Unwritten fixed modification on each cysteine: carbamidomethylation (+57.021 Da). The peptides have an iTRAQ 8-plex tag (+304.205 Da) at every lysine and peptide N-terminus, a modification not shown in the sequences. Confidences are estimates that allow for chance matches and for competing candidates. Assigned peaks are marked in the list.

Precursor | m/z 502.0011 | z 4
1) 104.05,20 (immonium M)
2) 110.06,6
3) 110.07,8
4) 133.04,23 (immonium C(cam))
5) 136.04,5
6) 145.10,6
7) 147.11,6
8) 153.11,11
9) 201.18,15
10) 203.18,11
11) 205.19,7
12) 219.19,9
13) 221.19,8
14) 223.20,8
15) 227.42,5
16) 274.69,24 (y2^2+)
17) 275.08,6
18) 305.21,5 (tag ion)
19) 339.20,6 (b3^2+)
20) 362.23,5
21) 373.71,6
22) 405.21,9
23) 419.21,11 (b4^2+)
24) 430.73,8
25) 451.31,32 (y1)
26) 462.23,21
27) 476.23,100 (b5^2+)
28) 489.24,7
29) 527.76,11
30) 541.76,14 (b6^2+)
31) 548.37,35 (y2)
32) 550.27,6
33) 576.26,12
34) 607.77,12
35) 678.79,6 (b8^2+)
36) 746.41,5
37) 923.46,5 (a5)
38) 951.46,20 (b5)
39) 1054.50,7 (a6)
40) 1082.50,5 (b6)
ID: RSECNMCNTPK [0.99]
Calculated monoisotopic mass: 2003.9801 Da
Cleavages seen: 7 of 10
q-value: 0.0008
Measured neutral mass: 2003.975 Da
Order not shown by the fragments: R1-E3, C7-N8

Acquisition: Organism(s): Capra hircus. Experimental condition: strain: Anhui white goat; material: ovary; itraq mix: prepubertal and pubertal ovaries. The protein sample was treated with trypsin for digestion. Spectra were acquired on Q Exactive HF.